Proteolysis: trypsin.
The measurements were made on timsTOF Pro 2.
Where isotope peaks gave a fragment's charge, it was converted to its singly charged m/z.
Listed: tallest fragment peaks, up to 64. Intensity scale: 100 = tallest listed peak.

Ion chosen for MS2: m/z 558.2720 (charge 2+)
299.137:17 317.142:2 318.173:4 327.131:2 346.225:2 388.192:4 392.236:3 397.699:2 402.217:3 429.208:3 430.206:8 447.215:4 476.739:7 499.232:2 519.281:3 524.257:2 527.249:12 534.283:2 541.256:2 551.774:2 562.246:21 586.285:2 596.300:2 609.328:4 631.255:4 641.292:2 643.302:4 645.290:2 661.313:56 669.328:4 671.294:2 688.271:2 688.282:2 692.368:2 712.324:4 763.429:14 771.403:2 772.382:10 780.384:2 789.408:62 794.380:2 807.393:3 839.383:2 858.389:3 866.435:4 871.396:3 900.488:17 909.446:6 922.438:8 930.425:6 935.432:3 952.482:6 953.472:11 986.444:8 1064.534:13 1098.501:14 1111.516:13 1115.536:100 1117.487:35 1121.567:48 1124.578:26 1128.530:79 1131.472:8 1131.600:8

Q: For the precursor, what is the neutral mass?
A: Neutral mass: 1114.529 Da; formula: (m/z − 1.00728) × 2.

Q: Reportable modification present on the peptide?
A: None.

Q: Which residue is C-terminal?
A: Lysine, K.

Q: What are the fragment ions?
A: 318.173 is y3 +NGK; 447.215 is y4 +E; 562.246 is y5 +D; 661.313 is y6 +V; 789.408 is y7 +K; 952.482 is y8 +Y; 476.739 is y8++; 327.131 is b2 +YY; 669.328 is b5 +KVD; 429.208 is y4-H2O; 643.302 is y6-H2O; 771.403 is y7-H2O; 772.382 is y7-NH3; 935.432 is y8-NH3; 299.137 is a2; 1115.536 is p

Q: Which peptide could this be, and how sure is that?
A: YYKVDENGK
Probability correct: 99%